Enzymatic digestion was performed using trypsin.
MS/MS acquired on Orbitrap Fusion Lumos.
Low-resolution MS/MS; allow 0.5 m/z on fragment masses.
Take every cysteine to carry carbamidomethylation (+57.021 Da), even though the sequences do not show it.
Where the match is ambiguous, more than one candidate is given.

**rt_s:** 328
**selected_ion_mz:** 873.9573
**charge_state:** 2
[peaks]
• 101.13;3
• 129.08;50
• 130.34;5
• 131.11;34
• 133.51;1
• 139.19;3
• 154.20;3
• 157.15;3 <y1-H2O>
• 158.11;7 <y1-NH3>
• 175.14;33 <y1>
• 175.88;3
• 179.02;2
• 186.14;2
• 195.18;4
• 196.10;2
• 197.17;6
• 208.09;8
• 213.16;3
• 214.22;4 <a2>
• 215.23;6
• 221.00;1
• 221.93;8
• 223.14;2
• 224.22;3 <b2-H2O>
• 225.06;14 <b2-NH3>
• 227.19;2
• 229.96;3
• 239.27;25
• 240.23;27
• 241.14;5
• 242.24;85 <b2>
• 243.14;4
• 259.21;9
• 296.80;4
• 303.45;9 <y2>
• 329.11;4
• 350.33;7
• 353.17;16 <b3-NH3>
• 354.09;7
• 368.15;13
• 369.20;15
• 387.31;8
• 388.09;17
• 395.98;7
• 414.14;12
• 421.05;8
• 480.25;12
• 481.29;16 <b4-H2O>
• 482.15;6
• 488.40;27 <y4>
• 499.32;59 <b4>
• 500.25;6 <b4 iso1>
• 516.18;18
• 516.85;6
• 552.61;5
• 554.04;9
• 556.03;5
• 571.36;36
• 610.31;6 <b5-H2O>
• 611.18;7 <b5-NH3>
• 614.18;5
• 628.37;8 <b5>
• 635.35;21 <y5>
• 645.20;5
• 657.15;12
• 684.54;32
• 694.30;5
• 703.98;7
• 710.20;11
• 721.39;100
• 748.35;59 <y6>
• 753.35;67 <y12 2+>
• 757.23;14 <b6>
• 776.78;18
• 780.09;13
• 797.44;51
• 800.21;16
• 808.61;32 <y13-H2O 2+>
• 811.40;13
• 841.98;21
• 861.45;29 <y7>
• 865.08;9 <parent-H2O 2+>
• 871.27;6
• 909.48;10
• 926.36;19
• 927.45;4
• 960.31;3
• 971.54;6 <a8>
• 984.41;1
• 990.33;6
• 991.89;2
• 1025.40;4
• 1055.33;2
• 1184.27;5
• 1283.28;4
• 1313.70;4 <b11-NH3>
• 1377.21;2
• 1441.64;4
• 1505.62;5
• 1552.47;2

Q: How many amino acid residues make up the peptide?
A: The peptide has 14 residues.

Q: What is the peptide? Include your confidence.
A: IQKEEEEILM(ox)ANKR
How sure: 0.99
Also possible: n/a

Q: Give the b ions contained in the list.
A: b2, b4, b5 and b6.

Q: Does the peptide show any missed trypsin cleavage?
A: Yes, 2: after K3 and K13.

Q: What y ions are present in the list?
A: y1, y2, y4, y5, y6, y7 and y12.

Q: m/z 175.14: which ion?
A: Identity of m/z 175.14: y1 - the last residue (R), charge 1+.